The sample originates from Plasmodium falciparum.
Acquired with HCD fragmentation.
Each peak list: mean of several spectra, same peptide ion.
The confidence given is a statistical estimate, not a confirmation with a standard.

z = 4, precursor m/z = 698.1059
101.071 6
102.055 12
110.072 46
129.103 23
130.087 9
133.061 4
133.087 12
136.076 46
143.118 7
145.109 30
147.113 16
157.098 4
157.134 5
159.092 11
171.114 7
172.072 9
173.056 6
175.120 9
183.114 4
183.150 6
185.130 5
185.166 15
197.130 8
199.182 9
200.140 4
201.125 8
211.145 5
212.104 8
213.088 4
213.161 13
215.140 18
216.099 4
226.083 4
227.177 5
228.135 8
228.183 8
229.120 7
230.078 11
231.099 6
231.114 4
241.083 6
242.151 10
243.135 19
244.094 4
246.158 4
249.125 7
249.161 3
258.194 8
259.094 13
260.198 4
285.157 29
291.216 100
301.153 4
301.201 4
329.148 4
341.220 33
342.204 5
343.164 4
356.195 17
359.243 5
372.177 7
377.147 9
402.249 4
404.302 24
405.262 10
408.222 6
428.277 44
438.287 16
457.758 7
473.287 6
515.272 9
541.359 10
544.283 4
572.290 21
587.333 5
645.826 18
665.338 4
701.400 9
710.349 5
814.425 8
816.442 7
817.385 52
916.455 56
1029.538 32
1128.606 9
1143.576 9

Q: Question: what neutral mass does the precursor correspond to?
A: M = (m/z − 1.00728) × 4 = 2788.394 Da.

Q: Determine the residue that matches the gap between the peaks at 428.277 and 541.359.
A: Between the peaks lies a gap of 113.082, matching leucine or isoleucine (L/I), for which the residue mass is 113.084.

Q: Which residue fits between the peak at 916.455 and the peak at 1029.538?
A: Delta = 113.083; match: leucine or isoleucine (L/I) (residue mass 113.084).

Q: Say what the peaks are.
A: 102.055 = immonium E; 110.072 = immonium H; 145.109 = cleaved tag; 173.056 = int GD; 185.166 = int VL-CO; 200.140 = int IN-CO; 213.161 = int VL; 215.140 = int LE-CO; 228.135 = int IN; 230.078 = int ND; 231.099 = int EE-CO; 241.083 = int EE-H2O; 243.135 = int LE; 246.158 = b1; 259.094 = int EE; 291.216 = y1; 329.148 = int DVN; 342.204 = int VLE; 359.243 = b2; 372.177 = int LEE; 377.147 = int FGGD; 408.222 = y5^2; 428.277 = y2; 457.758 = y6^2; 473.287 = b3; 515.272 = y7^2; 541.359 = y3; 572.290 = y9^2; 587.333 = b4; 645.826 = y10^2; 710.349 = y11^2; 817.385 = b6; 916.455 = b7; 1029.538 = b8; 1128.606 = b9; 1143.576 = y9

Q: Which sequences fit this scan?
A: (itraq4)-TINNDDVLVLEEFGGDVNC(cam)IHK(itraq4) (confident, 99%)